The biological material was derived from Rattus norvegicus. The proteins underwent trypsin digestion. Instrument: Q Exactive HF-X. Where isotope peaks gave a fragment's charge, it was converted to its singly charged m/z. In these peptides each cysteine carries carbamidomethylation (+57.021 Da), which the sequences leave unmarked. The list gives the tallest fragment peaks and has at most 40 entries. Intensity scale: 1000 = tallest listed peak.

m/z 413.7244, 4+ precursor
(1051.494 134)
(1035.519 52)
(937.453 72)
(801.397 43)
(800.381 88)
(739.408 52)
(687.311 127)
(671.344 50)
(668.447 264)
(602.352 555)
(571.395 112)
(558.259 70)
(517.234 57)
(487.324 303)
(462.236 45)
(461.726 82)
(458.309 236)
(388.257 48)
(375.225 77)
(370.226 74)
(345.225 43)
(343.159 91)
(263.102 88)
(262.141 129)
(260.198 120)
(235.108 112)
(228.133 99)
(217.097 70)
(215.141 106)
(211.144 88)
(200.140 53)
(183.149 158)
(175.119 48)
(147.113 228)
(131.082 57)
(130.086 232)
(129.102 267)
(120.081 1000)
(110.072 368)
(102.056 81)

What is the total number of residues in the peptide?
Residues: 14.

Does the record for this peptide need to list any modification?
No, there is none to report.

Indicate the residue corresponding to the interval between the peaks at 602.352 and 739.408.
The interval measures 137.056 and matches histidine (H), residue mass 137.059.

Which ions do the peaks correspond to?
147.113 is y1 | 262.141 is y2 | 375.225 is y3 | 602.352 is y5 | 739.408 is y6 | 671.344 is b6 | 800.381 is b7 | 129.102 is y1-H2O | 130.086 is y1-NH3 | 215.141 is a2 | 102.056 is Imm-E | 110.072 is Imm-H

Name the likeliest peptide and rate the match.
IEASRNELHNLLDK
P(correct): 99%

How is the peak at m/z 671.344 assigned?
Identity of m/z 671.344: b6 - the first 6 residues (IEASRN), charge 1+.

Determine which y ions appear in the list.
y1, y2, y3, y5 and y6.

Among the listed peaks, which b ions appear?
b6 and b7.